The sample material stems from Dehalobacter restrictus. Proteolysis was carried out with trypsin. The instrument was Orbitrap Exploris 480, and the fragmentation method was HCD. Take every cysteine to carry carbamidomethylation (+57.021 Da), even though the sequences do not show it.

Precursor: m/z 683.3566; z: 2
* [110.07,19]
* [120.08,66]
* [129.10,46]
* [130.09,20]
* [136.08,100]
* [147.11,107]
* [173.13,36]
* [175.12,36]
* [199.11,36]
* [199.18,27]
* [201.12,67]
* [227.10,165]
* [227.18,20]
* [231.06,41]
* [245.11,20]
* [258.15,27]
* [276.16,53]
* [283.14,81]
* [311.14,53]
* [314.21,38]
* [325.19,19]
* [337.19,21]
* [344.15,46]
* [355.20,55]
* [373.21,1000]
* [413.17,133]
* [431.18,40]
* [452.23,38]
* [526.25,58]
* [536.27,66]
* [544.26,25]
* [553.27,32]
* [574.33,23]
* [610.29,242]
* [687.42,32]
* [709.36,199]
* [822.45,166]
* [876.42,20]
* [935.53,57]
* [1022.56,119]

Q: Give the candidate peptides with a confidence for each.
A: DDISLLVGTGYGR (high, 99%)

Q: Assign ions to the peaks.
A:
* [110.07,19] unassigned
* [120.08,66] unassigned
* [129.10,46] unassigned
* [130.09,20] unassigned
* [136.08,100] imm(Y)
* [147.11,107] unassigned
* [173.13,36] unassigned
* [175.12,36] y1
* [199.11,36] unassigned
* [199.18,27] unassigned
* [201.12,67] unassigned
* [227.10,165] unassigned
* [227.18,20] unassigned
* [231.06,41] b2
* [245.11,20] unassigned
* [258.15,27] int VGT
* [276.16,53] unassigned
* [283.14,81] unassigned
* [311.14,53] unassigned
* [314.21,38] int ISL
* [325.19,19] unassigned
* [337.19,21] unassigned
* [344.15,46] b3
* [355.20,55] unassigned
* [373.21,1000] unassigned
* [413.17,133] b4-H2O
* [431.18,40] b4
* [452.23,38] y4
* [526.25,58] b5-H2O
* [536.27,66] unassigned
* [544.26,25] b5
* [553.27,32] y5
* [574.33,23] unassigned
* [610.29,242] y6
* [687.42,32] unassigned
* [709.36,199] y7
* [822.45,166] y8
* [876.42,20] unassigned
* [935.53,57] y9
* [1022.56,119] y10